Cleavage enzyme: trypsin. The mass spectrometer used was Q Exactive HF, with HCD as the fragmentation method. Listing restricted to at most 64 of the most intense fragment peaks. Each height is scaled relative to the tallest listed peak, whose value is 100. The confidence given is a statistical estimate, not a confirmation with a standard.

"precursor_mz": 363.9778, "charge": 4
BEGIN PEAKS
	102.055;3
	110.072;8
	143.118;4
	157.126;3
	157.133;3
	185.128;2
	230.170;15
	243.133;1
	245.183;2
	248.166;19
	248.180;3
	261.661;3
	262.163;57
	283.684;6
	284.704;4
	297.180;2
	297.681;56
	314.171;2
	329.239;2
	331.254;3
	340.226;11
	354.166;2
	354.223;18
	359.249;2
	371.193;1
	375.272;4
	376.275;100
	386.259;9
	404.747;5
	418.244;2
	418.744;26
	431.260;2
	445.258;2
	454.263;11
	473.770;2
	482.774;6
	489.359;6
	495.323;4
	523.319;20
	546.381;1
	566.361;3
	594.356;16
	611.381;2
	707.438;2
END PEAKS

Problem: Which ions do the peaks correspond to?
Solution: 376.275 is y1 +K(tmt); 489.359 is y2 +L; 245.183 is y2++; 546.381 is y3 +G; 329.239 is b1 +(tmt)-V; 386.259 is b2 +G; 523.319 is b3 +H; 262.163 is b3++; 594.356 is b4 +A; 297.681 is b4++; 707.438 is b5 +L; 354.223 is b5++; 418.744 is b6++ +E; 454.263 is b7++ +A; 482.774 is b8++ +G; 359.249 is y1-NH3; 445.258 is b7-H2O++; 473.770 is b8-H2O++; 495.323 is a3; 566.361 is a4; 157.133 is int(AL-CO); 185.128 is int(AL); 243.133 is int(LE); 314.171 is int(ALE); 371.193 is int(LEAG); 102.055 is imm(E); 110.072 is imm(H); 230.170 is intact tag

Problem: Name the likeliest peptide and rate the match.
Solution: (tmt)-VGHALEAGLK(tmt) (99%)

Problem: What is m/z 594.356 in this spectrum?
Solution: The signal at m/z 594.356 is annotated b4: the first 4 residues (VGHA), charge 1+.